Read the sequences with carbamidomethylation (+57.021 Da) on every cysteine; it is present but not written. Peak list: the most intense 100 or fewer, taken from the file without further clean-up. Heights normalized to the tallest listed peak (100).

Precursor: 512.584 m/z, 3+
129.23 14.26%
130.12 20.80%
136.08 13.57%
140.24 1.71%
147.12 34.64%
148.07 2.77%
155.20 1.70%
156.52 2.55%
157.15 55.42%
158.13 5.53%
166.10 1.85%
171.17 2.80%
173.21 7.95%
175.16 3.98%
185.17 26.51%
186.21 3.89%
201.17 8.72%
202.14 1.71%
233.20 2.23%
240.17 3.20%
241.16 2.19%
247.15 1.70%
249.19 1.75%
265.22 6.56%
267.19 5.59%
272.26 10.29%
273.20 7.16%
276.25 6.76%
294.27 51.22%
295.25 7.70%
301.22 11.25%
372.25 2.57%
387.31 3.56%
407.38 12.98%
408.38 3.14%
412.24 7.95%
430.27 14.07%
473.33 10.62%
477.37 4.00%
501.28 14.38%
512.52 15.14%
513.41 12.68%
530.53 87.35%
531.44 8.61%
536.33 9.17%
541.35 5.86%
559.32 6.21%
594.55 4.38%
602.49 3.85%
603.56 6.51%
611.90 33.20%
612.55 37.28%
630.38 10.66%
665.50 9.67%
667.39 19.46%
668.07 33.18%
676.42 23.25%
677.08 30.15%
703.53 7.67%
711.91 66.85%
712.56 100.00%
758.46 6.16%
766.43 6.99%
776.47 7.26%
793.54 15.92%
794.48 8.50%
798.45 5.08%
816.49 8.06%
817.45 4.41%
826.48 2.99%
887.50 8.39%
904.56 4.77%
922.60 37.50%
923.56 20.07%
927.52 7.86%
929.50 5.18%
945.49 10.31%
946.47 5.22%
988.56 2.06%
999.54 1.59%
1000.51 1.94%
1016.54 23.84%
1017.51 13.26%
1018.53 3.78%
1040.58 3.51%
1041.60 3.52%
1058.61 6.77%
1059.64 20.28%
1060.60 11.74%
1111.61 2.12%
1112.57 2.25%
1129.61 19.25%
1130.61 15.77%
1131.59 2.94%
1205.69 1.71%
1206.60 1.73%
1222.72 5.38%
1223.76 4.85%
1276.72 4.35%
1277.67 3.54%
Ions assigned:
147.12 y1
294.27 y2
407.38 y3
536.33 y4
665.50 y5
793.54 y6
922.60 y7
1059.64 y8
530.53 y8^2
1222.72 y9
611.90 y9^2
676.42 y10^2
711.91 y11^2
185.17 b2
477.37 b4
372.25 b6^2
1000.51 b8
1129.61 b9
129.23 y1-18
130.12 y1-17
276.25 y2-18
776.47 y6-17
904.56 y7-18
1041.60 y8-18
667.39 y10-18^2
1111.61 b9-18
1112.57 b9-17
157.15 a2
136.08 Imm-Y
408.38 y3 iso1
794.48 y6 iso1
923.56 y7 iso1
1060.60 y8 iso1
1130.61 b9 iso1
1223.76 y9 iso1
Sequence: LAEYHEQEEIFK
Match confidence: 0.99
Also possible: -
Chemical formula: C70H102N16O23
Intensity explained: 54%
Cleavages seen: 11 of 11
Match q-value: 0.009
Measured neutral mass: 1534.730 Da
Specificity: one end was not made by the enzyme

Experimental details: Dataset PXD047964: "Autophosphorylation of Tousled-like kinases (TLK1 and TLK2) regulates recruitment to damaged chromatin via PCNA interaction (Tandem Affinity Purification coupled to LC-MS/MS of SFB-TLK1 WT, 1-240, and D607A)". Derived from Homo sapiens. Sample details: strain: HEK293T; material: cells; treatment: tandem affinity purification with SFB-TLK1 bait; extract: streptavidin and S-protein affinity purified complexes. Proteolysis was carried out with trypsin. The measurements were made on Orbitrap Fusion Lumos. Fragment masses are of low resolution, good to about 0.5 m/z.